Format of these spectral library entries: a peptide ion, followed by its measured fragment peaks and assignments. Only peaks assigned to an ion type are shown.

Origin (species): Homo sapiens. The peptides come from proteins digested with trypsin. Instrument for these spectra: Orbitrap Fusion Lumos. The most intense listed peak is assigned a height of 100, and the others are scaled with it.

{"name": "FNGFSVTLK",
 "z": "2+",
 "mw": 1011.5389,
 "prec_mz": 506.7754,
 "peaks": [[120.080, 100, "imm. F"], [751.434, 39, "y7"], [547.345, 27, "y5"], [361.244, 18, "y3"], [865.475, 17, "y8"], [848.450, 13, "y8-NH3"], [245.092, 13, "b2-NH3"], [262.119, 11, "b2"], [147.112, 10, "y1"], [260.197, 9, "y2"], [694.411, 6, "y6"], [319.140, 6, "b3"], [460.313, 5, "y4"], [234.124, 4, "a2"], [129.102, 4, "y1-H2O"], [130.086, 4, "y1-NH3"], [288.155, 4, "internal-SVT"], [274.119, 4, "internal-GFS-H2O"], [270.145, 2, "internal-SVT-H2O"], [302.114, 2, "b3-NH3"], [292.129, 2, "internal-GFS"], [553.239, 2, "b5"], [172.072, 2, "internal-NG"], [529.331, 1, "y5-H2O"], [215.139, 1, "internal-TL"], [301.130, 1, "b3-H2O"], [187.144, 1, "internal-TL-CO"]]}
Posterior probability: 99%